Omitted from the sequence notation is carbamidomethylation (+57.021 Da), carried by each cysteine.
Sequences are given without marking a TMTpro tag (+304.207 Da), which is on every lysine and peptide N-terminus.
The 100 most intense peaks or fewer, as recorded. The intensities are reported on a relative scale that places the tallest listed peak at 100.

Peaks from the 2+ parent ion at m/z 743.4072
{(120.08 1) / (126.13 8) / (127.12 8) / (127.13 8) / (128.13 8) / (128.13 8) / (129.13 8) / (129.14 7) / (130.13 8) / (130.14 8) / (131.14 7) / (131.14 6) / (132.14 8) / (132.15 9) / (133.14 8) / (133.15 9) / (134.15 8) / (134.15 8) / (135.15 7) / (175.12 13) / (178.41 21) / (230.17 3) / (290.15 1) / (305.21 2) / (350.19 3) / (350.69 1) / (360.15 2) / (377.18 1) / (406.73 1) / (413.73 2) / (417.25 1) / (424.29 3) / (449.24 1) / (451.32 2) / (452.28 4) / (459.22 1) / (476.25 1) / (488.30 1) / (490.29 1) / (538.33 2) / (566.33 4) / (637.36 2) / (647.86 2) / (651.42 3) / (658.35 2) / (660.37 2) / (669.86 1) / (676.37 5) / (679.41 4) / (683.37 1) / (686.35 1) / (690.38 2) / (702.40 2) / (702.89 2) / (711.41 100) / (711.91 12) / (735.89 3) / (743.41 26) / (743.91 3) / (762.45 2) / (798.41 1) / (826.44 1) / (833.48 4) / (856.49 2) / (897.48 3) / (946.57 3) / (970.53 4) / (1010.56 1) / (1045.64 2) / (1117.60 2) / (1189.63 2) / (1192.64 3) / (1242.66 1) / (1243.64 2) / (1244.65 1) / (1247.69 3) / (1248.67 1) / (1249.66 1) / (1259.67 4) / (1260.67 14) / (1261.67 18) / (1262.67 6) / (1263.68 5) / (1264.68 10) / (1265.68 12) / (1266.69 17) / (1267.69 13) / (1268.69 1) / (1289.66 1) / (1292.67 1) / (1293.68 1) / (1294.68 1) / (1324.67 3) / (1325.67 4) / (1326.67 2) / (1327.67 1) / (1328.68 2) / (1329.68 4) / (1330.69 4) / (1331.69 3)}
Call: FNLM[+15.9949]AIVSDR
Probability correct: 0.90
Next best: none
Modified residues: oxidation on M4
Explained intensity: 63%
Backbone bonds with an ion: 9 of 9
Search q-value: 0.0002
From protein: Ubiquitin carboxyl-terminal hydrolase isozyme L5 (UCHL5, Q9Y5K5)
Protein's organism: Homo sapiens
Measured neutral mass: 1484.800 Da
Stretches of unproven order: none
Assigned peaks: 175.12 = y1 | 290.15 = y2 | 377.18 = y3 | 476.25 = y4 | 660.37 = y6 | 452.28 = b1 | 566.33 = b2 | 679.41 = b3 | 826.44 = b4 | 897.48 = b5 | 1010.56 = b6 | 360.15 = y3-NH3 | 459.22 = y4-NH3 | 856.49 = y8-CH4SO | 970.53 = y9-CH4SO | 762.45 = b4-CH4SO | 833.48 = b5-CH4SO | 946.57 = b6-CH4SO | 1045.64 = b7-CH4SO | 1247.69 = b9-CH4SO | 424.29 = a1 | 538.33 = a2 | 651.42 = a3 | 711.41 = precursor-CH4SO++ | 743.41 = precursor++ | 120.08 = imm(F) | 305.21 = tag ion | 126.13 = reporter ion | 127.12 = reporter ion | 127.13 = reporter ion | 128.13 = reporter ion | 128.13 = reporter ion | 129.13 = reporter ion | 129.14 = reporter ion | 130.13 = reporter ion | 130.14 = reporter ion | 131.14 = reporter ion | 131.14 = reporter ion | 132.14 = reporter ion | 132.15 = reporter ion | 133.14 = reporter ion | 133.15 = reporter ion | 134.15 = reporter ion | 134.15 = reporter ion | 135.15 = reporter ion | 711.91 = precursor-CH4SO++ isotope | 743.91 = precursor++ isotope

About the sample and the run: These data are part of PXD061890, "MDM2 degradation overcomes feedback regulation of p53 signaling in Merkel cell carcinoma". Derived from Homo sapiens. The proteins had been digested by trypsin. Instrument = Orbitrap Fusion Lumos; fragmentation = HCD.